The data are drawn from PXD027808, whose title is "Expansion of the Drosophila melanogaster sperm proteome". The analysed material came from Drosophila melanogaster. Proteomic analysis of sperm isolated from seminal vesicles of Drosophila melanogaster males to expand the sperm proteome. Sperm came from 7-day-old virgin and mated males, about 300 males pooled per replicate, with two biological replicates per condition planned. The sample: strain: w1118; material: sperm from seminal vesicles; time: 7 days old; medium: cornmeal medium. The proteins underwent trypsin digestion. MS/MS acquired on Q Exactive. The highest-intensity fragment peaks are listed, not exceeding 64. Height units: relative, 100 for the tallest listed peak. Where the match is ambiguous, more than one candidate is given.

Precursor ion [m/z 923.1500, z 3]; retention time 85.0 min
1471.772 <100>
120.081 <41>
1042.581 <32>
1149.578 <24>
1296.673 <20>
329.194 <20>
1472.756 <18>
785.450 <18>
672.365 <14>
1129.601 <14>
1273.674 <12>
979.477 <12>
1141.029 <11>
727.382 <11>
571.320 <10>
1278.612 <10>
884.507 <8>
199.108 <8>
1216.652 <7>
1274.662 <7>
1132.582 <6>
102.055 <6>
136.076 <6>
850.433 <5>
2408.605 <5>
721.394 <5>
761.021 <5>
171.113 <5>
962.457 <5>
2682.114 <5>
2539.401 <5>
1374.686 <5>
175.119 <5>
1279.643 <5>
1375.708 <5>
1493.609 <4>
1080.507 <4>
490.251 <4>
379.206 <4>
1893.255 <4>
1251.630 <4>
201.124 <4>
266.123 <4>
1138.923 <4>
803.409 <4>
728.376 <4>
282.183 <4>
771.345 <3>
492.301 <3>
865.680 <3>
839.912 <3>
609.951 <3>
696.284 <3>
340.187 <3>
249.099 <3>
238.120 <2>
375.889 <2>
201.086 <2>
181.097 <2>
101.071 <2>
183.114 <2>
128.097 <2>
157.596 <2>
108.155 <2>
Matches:
1) QHLLSAAEELGFPTGSSGTVLTLEGPR (0.99)
Formula: C121H195N33O41 | Calculated monoisotopic mass: 2766.4188 Da | Precursor error: +3.4 ppm | Explained intensity: 76% | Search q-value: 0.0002 | Observed mass: 2766.428 Da
Identified fragments:
  101.071 a1
  102.055 immonium E
  120.081 immonium F
  171.113 int LG
  175.119 y1
  181.097 int PT-H2O
  183.114 int LS-H2O
  199.108 int PT
  201.086 int AE
  201.124 int LS
  249.099 b2-NH3
  266.123 b2
  329.194 y3
  379.206 b3
  490.251 b9++
  492.301 b4
  571.320 y5
  672.365 y6
  721.394 b7
  727.382 y15-H2O++
  785.450 y7
  850.433 b8
  884.507 y8
  962.457 b9-NH3
  979.477 b9
  1042.581 y10
  1129.601 y11
  1132.582 b11-NH3
  1149.578 b11
  1216.652 y12
  1273.674 y13
  1279.643 b12-NH3
  1296.673 b12
  1375.708 b13-H2O
  1471.772 y15